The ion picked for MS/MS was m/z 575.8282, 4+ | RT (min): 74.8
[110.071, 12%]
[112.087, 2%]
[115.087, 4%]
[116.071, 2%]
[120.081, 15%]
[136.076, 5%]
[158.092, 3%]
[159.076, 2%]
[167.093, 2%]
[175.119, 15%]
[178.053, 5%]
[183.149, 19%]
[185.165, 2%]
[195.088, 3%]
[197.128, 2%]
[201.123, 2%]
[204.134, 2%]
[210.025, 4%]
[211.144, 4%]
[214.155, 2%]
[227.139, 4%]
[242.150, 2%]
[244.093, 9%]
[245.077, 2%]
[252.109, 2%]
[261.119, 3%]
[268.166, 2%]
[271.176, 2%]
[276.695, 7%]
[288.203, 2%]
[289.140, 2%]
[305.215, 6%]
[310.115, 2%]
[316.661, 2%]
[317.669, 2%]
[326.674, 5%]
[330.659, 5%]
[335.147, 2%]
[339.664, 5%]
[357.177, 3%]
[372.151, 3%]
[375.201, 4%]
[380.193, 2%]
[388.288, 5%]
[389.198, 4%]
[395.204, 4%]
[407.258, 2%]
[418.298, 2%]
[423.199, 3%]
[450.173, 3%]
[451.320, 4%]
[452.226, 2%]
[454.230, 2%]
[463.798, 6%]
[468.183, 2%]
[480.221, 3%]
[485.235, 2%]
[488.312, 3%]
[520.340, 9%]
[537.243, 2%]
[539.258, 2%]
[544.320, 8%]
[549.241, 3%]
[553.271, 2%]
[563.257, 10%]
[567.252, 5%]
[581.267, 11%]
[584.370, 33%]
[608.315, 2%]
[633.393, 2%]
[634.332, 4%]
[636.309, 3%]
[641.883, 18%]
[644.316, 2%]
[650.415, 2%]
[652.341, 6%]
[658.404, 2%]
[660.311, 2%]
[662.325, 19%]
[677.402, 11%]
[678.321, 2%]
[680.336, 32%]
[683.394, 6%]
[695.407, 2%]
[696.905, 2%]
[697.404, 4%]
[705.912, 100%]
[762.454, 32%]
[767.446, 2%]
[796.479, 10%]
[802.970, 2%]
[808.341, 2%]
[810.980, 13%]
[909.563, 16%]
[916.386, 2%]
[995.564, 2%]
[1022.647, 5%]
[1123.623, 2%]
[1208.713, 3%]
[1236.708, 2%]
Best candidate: LDGHGTVPLGADQILLRGAQLR
Match probability: 99%
Modifications: none
Molecular formula: C100H170N32O30
Monoisotopic mass: 2299.2761 Da
Explained intensity: 75%
Cleavages seen: 15 of 21
Precursor neutral mass: 2299.284 Da
Peak identities: 705.91 [y13²⁺] | 584.37 [y10²⁺] | 680.34 [b7] | 762.45 [y14²⁺] | 662.33 [b7-H2O] | 183.15 [internal PL-CO] | 641.88 [y11²⁺] | 909.56 [y8-NH3] | 175.12 [y1] | 810.98 [y15²⁺] | 110.07 [imm H] | 581.27 [b6] | 677.40 [y12²⁺] | 796.48 [y7-NH3] | 563.26 [b6-H2O] | 244.09 [internal DQ] | 520.34 [y9²⁺] | 544.32 [y5] | 463.80 [y8²⁺] | 652.34 [a7] | 683.39 [y6-NH3] | 1022.65 [y9-NH3] | 211.14 [internal PL] | 697.40 [y13-NH3²⁺] | 389.20 [b8²⁺] | 395.20 [a4] | 372.15 [internal GADQ] | 480.22 [b5] | 195.09 [internal GH] | 357.18 [internal DQI] | 423.20 [b4] | 158.09 [y1-NH3] | 553.27 [a6] | 452.23 [a5] | 407.26 [y7²⁺] | 201.12 [a2] | 380.19 [b8-H2O²⁺] | 268.17 [internal PLG] | 696.91 [y13-H2O²⁺] | 252.11 [internal GHG] | 214.16 [internal QI-CO] | 167.09 [internal GH-CO] | 197.13 [internal VP] | 271.18 [y2-NH3] | 159.08 [internal GT] | 310.12 [internal DGH] | 112.09 [imm R-NH3] | 288.20 [y2] | 454.23 [internal PLGAD] | 242.15 [internal QI]

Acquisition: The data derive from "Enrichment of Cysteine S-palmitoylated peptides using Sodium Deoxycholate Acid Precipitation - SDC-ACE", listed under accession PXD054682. Organisms in this study: Acyrthosiphon pisum and Mus musculus. The sample: material: tissue membrane protein fraction (pooled TMT mix of six tissues); tmt channels: kidney, heart, brain, liver, brown adipose tissue, white adipose tissue (2 replicates each), tissue mixture; extract: SDC-ACE enriched de-palmitoylated peptides; method: TMTpro labelling, high pH RP fractionation, Orbitrap Exploris 480, HCD; fraction: high pH fraction 04. The protease here was trypsin. Fragmentation = HCD.